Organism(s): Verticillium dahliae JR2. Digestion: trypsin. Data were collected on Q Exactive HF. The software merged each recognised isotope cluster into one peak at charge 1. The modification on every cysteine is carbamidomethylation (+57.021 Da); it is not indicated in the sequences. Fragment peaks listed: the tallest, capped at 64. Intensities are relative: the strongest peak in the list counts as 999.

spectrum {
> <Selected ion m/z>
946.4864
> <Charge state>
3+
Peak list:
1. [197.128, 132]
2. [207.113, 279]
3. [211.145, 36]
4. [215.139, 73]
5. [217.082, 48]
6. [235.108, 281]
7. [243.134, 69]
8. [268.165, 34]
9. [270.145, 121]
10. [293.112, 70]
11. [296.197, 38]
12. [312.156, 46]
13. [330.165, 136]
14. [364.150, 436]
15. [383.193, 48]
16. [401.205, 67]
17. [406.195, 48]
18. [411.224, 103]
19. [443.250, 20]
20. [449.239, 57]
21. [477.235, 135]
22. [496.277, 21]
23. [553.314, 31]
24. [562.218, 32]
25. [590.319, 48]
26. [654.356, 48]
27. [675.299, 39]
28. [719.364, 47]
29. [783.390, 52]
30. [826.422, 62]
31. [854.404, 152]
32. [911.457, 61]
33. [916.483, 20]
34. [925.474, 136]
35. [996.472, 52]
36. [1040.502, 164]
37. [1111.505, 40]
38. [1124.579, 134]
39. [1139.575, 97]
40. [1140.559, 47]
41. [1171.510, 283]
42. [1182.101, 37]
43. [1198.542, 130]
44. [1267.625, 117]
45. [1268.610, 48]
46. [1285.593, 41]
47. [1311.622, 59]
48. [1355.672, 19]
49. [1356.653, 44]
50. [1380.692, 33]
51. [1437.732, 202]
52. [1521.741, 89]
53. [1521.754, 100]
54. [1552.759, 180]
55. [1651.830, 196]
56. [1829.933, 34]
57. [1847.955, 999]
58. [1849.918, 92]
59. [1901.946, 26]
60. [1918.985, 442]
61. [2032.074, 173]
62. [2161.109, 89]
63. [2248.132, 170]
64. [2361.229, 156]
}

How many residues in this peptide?
25 residues long.

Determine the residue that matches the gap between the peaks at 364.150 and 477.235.
The separation is 113.085, consistent with leucine or isoleucine (L/I) at residue mass 113.084.

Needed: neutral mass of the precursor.
Computed: 2836.437 Da. Method: (m/z − 1.00728) × 3.

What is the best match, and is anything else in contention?
AYEILSELAPVVDGLQVEQETSYRK
Reliability: 99%

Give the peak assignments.
y16 (1847.955), y17 (1918.985), b3 (364.150), b2 (235.108), a2 (207.113), y12 (1437.732), y14 (1651.830), y13 (1552.759), y18 (2032.074), y20 (2248.132), y8 (1040.502), y21 (2361.229), internal-LSE (330.165), b4 (477.235), y20^2+ (1124.579), internal-PV (197.128), y10 (1267.625), internal-ELAP (411.224), y9 (1139.575), y19 (2161.109), internal-EI-28 (215.139), internal-YE (293.112), internal-EI (243.134), internal-SELA (401.205), y14^2+ (826.422), y7 (911.457), a4 (449.239), b5 (590.319), internal-YEI (406.195), internal-SE (217.082), y5 (654.356), y6-18^2+ (383.193), y12^2+ (719.364), internal-LSE-18 (312.156), internal-PVV (296.197), y16-18 (1829.933), internal-APV (268.165), y4 (553.314), y17-17 (1901.946), internal-EILS (443.250)

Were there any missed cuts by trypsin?
1: after R24.

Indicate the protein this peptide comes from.
BAR domain-containing protein (BJF96_g115, A0AA44WTI0), residues 291 to 315; it is shared, with other genes numbering 1.

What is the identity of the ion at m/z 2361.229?
m/z 2361.229 is identified as y21, representing the last 21 residues (LSELAPVVDGLQVEQETSYRK), charge 1+.

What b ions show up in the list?
b2, b3, b4 and b5.